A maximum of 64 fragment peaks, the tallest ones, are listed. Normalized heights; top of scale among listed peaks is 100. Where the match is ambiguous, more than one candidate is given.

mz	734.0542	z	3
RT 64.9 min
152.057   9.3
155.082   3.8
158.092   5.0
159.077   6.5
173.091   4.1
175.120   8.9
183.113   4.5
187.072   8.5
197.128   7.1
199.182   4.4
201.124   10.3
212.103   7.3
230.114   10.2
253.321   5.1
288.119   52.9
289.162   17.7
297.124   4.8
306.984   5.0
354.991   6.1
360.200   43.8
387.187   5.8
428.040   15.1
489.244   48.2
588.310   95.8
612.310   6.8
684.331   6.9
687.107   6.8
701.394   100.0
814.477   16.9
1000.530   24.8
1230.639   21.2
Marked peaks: y1 +R (175.120) | y3 +GG (289.162) | y4 +A (360.200) | y5 +E (489.244) | y6 +V (588.310) | y7 +I (701.394) | y8 +L (814.477) | y12 (1230.639) | b2 +TG (159.077) | b3 +E (288.119) | b4 +V (387.187) | y1-NH3 (158.092) | internal AT-H2O (155.082) | internal AT (173.091) | internal GE (187.072) | internal TQ-H2O (212.103) | internal TQ (230.114)
Proposed peptides: {"TGEVIGATQLTEGELIVEAGGR": 0.50, "TGEVLGATQLTEGELIVEAGGR": 0.50}
The I/L forms fit the peaks equally well.
Neutral mass: 2199.141 Da

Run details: Proteomics-type runs of Bacillus samples. Sample conditions: organism: Bacillus sp. The digestion used trypsin.